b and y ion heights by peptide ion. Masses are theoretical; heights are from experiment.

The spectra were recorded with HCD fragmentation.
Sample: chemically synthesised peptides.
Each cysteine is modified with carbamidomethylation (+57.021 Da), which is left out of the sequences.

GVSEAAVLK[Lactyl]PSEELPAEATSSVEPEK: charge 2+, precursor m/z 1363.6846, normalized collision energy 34
373.208[1000] "y3"
1244.600[866] "y12"
515.246[789] "b6"
1799.854[563] "y17"
876.431[498] "y8"
614.314[368] "b7"
775.383[303] "y7"
147.113[259] "y1"
444.209[231] "b5"
502.251[179] "y4"

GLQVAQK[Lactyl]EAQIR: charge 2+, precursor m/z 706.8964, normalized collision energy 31
175.119[1000] "y1"
299.171[951] "b3"
1015.553[895] "y8"
944.516[715] "y7"
616.341[532] "y5"
1114.621[400] "y9"
171.113[387] "b2"
288.203[350] "y2"
816.457[234] "y6"
487.299[157] "y4"
416.262[140] "y3"
398.240[120] "b4"
557.814[112] "y9++"
472.762[85] "y7++"
469.277[78] "b5"
399.229[73] "b7++"
1242.680[61] "y10"
926.494[33] "b8"
499.269[17] "b9++"
597.336[14] "b6"
1238.674[10] "b11"

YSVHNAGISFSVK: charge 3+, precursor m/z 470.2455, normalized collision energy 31
567.314[1000] "y5"
147.113[373] "y1"
922.499[328] "y9"
530.283[289] "y10++"
301.140[268] "b5++"
729.331[250] "b7"
333.213[218] "y3"
623.333[196] "y12++"
808.456[173] "y8"
480.282[153] "y4"
680.398[149] "y6"
246.181[136] "y2"
737.419[132] "y7"
487.230[101] "b4"
579.817[94] "y11++"
929.448[71] "b9"
582.278[67] "b11++"
240.644[22] "y4++"
672.310[22] "b6"
1059.558[19] "y10"
251.103[15] "b2"
461.753[14] "y9++"

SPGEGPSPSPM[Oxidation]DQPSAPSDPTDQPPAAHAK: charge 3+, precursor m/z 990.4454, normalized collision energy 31
691.389[1000] "y7"
1132.575[656] "y11"
1431.686[490] "y14"
716.347[470] "y14++"
796.347[430] "b9"
566.791[408] "y11++"
185.092[314] "b2"
843.908[229] "y17++"
1283.521[225] "b13"
371.156[222] "b4"
819.447[206] "y8"
1040.435[153] "b11"
612.262[150] "b7"
355.209[138] "y3"
751.865[124] "y15++"
1035.522[124] "y10"
1223.053[119] "y24++"
147.113[115] "y1"
934.474[97] "y9"
1300.090[94] "y26++"
1179.537[82] "y23++"
426.246[81] "y4"
594.336[79] "y6"
525.230[75] "b6"
297.672[73] "y6++"
1837.755[71] "b19"
1334.634[71] "y13"
346.198[65] "y7++"
907.937[53] "y18++"
428.178[52] "b5"
242.114[47] "b3"
218.150[45] "y2"
1538.643[38] "b16"
410.227[36] "y8++"
1271.579[25] "y25++"
1589.755[18] "y16"
624.304[17] "y12++"

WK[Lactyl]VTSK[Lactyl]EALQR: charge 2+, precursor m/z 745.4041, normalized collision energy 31
1103.605[1000] "y9"
1004.537[919] "y8"
387.203[823] "b2"
175.119[770] "y1"
486.271[324] "b3"
487.299[289] "y4"
903.489[259] "y7"
1003.509[239] "b7"
874.467[229] "b6"
616.341[177] "y5"
416.262[117] "y3"
816.457[112] "y6"
1303.722[111] "y10"
303.178[88] "y2"
587.319[63] "b4"
652.364[51] "y10++"
502.772[20] "y8++"
674.351[6] "b5"
408.732[2] "y6++"

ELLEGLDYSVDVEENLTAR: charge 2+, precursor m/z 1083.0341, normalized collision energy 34
243.134[1000] "b2"
175.119[617] "y1"
931.484[440] "y8"
1232.612[413] "y11"
1046.511[316] "y9"
1395.675[260] "y12"
703.373[243] "y6"
1510.702[241] "y13"
1145.580[222] "y10"
832.416[219] "y7"
246.156[206] "y2"
574.331[185] "y5"
347.204[185] "y3"
356.218[114] "b3"
460.288[106] "y4"